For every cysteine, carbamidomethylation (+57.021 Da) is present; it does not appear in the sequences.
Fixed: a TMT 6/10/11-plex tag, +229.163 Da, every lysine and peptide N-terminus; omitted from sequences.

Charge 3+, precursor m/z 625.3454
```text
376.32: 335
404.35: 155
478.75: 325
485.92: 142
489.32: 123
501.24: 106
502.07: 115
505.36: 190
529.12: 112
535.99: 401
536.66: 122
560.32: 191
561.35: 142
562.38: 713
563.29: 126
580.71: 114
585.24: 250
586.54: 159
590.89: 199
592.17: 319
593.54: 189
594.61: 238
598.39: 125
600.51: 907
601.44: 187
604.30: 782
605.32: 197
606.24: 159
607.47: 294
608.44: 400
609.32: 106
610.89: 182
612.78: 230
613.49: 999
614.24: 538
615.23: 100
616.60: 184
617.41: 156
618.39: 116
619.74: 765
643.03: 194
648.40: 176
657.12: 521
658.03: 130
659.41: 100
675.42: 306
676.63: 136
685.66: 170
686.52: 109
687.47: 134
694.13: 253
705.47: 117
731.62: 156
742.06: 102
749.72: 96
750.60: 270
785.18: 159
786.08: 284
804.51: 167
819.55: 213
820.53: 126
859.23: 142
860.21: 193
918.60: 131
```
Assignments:
376.32,y1+
562.38,y3+
675.42,y4+
804.51,y5+
918.60,y6+
585.24,y8++
705.47,b4+
819.55,b5+
478.75,b6++
535.99,b7++
600.51,b8++
657.12,b9++
687.47,b4-H2O+
505.36,y2+ or b2+
685.66,y10++ or b10++
749.72,y11++ or b11++
619.74,parent-H2O+++
563.29,y3+ isotope
820.53,b5+ isotope
Top candidate: FQSINHNEIGEK
Certainty: 99%
Next best: nothing close
Mods: only the fixed ones | Molecular formula: C77[13C]8H134N20[15N]2O25 | Calculated monoisotopic mass: 1873.0100 Da | Error: +2.4 ppm | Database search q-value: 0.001 | Protein match: Very large A-kinase anchor protein (CRYBG3, Q68DQ2) | Measured neutral mass: 1873.014 Da

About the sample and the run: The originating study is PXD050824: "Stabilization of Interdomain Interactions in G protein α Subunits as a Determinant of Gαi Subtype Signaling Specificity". This sample is of Homo sapiens origin. Protein digestion was performed with trypsin. Acquisition details: instrument Orbitrap Fusion, fragmentation CID. MS2 resolution: low (0.5 m/z tolerance).